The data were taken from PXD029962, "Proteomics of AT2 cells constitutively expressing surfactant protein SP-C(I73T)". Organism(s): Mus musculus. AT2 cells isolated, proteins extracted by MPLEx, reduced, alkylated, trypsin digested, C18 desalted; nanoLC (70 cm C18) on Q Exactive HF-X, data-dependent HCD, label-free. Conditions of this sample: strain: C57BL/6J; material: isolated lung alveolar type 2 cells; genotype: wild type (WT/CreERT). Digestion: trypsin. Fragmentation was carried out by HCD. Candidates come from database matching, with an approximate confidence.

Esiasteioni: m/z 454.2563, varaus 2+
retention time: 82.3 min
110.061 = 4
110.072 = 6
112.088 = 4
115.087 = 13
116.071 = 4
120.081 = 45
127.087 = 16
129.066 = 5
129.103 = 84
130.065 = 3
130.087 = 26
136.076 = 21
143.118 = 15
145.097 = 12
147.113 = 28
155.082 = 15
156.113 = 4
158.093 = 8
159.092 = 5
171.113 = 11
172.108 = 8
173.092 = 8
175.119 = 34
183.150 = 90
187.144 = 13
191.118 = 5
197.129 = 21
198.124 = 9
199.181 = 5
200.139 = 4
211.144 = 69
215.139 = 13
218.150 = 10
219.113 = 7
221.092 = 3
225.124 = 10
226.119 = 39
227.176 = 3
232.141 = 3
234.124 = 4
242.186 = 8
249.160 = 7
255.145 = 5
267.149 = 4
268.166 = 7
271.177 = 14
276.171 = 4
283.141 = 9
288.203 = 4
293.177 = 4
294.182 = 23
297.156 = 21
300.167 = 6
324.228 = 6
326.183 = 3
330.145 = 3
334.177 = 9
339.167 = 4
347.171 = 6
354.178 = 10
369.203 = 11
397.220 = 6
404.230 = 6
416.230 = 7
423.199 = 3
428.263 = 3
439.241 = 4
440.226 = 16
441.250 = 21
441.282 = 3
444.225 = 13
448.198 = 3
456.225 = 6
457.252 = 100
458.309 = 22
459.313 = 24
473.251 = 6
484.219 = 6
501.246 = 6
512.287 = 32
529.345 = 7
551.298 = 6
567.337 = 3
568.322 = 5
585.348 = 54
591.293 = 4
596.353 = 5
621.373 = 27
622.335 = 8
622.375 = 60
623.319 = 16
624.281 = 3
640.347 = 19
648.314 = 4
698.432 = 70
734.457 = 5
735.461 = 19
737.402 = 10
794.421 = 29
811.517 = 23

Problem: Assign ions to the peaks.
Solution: 147.113 y1; 294.182 y2; 441.250 y3; 512.287 y4; 640.347 y5; 737.402 y6; 369.203 y6(2+); 794.421 y7; 171.113 b2; 268.166 b3; 129.103 y1-H2O; 130.087 y1-NH3; 276.171 y2-H2O; 623.319 y5-NH3; 143.118 a2; 120.081 F immonium

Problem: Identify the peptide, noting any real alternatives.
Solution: {"LGPQAFFK": "almost certain"}

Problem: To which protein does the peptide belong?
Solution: Mitochondrial dicarboxylate carrier (Slc25a10, Q9QZD8), residues 246 to 253.

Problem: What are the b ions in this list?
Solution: b2 and b3.

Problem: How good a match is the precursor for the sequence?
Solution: The error is +1.9 ppm, given a calculated m/z of 454.2554.